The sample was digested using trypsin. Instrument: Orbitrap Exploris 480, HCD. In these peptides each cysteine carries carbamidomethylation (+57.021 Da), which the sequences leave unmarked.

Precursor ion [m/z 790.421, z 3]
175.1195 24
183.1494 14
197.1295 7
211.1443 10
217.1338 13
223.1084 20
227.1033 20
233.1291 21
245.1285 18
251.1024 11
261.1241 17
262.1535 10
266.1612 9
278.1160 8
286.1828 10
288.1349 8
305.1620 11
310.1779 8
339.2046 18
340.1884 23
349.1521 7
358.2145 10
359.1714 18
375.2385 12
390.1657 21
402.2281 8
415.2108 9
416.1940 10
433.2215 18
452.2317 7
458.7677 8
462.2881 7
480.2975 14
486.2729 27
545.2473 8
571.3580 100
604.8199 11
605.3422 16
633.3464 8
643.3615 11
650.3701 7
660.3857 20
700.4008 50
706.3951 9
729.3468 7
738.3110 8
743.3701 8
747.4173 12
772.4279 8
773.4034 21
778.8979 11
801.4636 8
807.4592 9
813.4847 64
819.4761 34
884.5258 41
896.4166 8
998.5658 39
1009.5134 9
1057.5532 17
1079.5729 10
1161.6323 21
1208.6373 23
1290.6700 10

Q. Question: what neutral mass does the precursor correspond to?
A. 2368.241 Da [(m/z − 1.00728) × 3].

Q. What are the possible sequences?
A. KHTLPELPYEYNALEPVISR
Confidence in the match: 0.99

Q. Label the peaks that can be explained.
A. 571.3580 = y5; 813.4847 = y7; 700.4008 = y6; 884.5258 = y8; 998.5658 = y9; 819.4761 = b7; 175.1195 = y1; 340.1884 = int(LPE); 1208.6373 = b10; 390.1657 = int(PYE); 233.1291 = int(PY-CO); 1161.6323 = y10; 227.1033 = int(PE); 245.1285 = y2-NH3; 261.1241 = int(PY); 480.2975 = b4; 183.1494 = int(LP-CO); 375.2385 = y3; 778.8979 = b13^2+; 604.8199 = b10^2+; 262.1535 = y2; 286.1828 = y5^2+; 211.1443 = int(LP); 358.2145 = y3-NH3; 1290.6700 = y11; 266.1612 = b2; 706.3951 = b6; 458.7677 = b8^2+; 801.4636 = b7-H2O; 278.1160 = int(YN); 738.3110 = int(PYEYNA); 743.3701 = b12^2+; 349.1521 = int(YNA); 197.1295 = int(PV); 729.3468 = int(PELPYE); 462.2881 = b4-H2O

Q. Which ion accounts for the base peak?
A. m/z 571.3580 corresponds to y5, i.e. the last 5 residues (PVISR), charge 1+.